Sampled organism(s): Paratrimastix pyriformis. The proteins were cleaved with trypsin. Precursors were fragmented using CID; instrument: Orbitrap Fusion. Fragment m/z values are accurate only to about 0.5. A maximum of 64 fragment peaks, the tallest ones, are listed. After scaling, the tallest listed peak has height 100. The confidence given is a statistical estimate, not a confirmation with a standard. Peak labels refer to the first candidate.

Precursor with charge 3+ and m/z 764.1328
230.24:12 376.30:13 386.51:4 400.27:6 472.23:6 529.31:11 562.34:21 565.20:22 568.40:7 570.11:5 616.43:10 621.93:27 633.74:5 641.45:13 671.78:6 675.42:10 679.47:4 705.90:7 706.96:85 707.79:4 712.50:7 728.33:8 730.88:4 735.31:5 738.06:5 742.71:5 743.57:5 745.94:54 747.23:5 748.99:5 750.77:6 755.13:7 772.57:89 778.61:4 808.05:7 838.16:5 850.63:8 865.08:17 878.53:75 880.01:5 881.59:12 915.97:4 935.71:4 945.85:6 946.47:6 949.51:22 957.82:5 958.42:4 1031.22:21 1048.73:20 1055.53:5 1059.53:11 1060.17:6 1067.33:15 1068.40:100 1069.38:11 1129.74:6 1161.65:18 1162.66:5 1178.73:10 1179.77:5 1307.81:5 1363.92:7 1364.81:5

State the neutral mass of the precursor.
That works out to 2289.377 Da: (m/z − 1.00728) × 3.

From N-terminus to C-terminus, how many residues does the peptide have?
14 residues long.

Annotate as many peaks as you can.
376.30 y1
562.34 y2
675.42 y3
772.57 y4
1129.74 y5
621.93 y6++
706.96 y8++
838.16 y10++
881.59 y11++
400.27 b2
529.31 b3
616.43 b4
878.53 b6
949.51 b7
1161.65 b9
865.08 b12++
1162.66 b9 iso1

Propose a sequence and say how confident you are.
1. (tmt)-GIESFDAVLK(tmt)PLWK(tmt) 0.99

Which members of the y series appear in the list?
y1, y2, y3, y4, y5, y6, y8, y10 and y11.

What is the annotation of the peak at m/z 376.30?
The ion y1 gives the peak at m/z 376.30; it corresponds to the last residue (K), charge 1+.